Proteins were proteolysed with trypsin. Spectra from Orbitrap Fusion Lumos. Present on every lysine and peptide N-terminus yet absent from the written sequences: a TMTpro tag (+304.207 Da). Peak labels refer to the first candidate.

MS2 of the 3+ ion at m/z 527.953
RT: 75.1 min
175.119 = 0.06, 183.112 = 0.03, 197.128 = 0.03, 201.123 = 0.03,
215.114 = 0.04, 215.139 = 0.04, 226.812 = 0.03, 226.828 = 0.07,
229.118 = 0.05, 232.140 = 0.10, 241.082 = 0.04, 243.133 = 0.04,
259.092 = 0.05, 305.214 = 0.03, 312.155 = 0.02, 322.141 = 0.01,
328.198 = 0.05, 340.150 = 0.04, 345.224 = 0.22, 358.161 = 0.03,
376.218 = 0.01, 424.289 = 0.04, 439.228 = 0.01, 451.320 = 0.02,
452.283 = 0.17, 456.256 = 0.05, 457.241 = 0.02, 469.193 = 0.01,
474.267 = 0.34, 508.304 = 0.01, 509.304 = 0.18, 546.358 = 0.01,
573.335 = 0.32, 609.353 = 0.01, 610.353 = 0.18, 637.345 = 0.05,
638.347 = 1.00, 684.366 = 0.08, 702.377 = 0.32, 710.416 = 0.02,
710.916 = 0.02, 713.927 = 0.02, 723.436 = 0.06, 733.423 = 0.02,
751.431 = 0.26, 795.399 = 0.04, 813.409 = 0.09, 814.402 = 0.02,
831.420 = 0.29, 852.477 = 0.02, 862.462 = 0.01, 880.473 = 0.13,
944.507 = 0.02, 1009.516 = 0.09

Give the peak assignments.
y_1 175.119, internal EV-28 201.123, y_2-17 215.114, internal EI-28 215.139, internal EV 229.118, y_2 232.140, internal EE-18 241.082, internal EI 243.133, internal EE 259.092, tag ion 305.214, y_3-17 328.198, internal EEV-18 340.150, y_3 345.224, internal EEV 358.161, a_1 424.289, b_1 452.283, y_4-18 456.256, y_4-17 457.241, y_4 474.267, b_2 509.304, y_5 573.335, a_3 610.353, b_3 638.347, y_6-18 684.366, y_6 702.377, a_4 723.436, b_4-18 733.423, b_4 751.431, y_7-18 813.409, y_7 831.420, a_5 852.477, b_5-18 862.462, b_5 880.473, y_8 944.507, b_6 1009.516

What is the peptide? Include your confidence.
FGEIEEVELGR, 99%

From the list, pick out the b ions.
b1, b2, b3, b4, b5 and b6.

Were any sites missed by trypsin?
Zero missed sites.